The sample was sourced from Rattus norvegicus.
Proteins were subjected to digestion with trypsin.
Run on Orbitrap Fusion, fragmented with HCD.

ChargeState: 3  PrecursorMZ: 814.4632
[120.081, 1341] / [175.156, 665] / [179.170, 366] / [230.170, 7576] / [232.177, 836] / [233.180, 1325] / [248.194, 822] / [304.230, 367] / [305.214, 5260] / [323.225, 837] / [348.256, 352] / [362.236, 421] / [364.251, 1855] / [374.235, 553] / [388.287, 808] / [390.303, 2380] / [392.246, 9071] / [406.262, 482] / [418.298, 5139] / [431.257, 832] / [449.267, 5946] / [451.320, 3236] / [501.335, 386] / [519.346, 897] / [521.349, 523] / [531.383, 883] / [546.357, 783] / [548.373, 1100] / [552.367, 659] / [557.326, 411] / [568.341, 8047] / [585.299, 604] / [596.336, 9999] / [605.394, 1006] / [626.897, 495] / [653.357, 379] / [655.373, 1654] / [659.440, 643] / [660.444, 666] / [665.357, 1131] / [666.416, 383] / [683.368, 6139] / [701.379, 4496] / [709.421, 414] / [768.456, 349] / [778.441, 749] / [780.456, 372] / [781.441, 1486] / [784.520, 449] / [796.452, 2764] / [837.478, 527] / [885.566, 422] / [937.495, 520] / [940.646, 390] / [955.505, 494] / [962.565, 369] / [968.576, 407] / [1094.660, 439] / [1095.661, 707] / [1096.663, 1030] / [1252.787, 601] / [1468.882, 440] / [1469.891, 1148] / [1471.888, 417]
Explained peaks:
120.081	imm. F
305.214	whole tag
390.303	a1
418.298	b1
451.320	y1
501.335	b2-18
519.346	b2
521.349	y4(2+)
626.897	y6(2+)
666.416	b3
781.441	b4
937.495	b6-18
940.646	y3
955.505	b6
1252.787	y6
1468.882	y8-18
Likeliest peptide: (tmtpro)-LTFDSSFSPNTGK(tmtpro)K(tmtpro)
Reliability: 99%
Lower-ranked matches: -
Modifications: a TMTpro tag on the N-terminus, a TMTpro tag on K13 and a TMTpro tag on K14
Backbone bonds with an ion: 9 of 13
Source protein: Non-selective voltage-gated ion channel VDAC1 (Vdac1, Q9Z2L0)
Position in protein: 97-110
Stretches of unproven order: F7-S8, P9-N10, G12-K13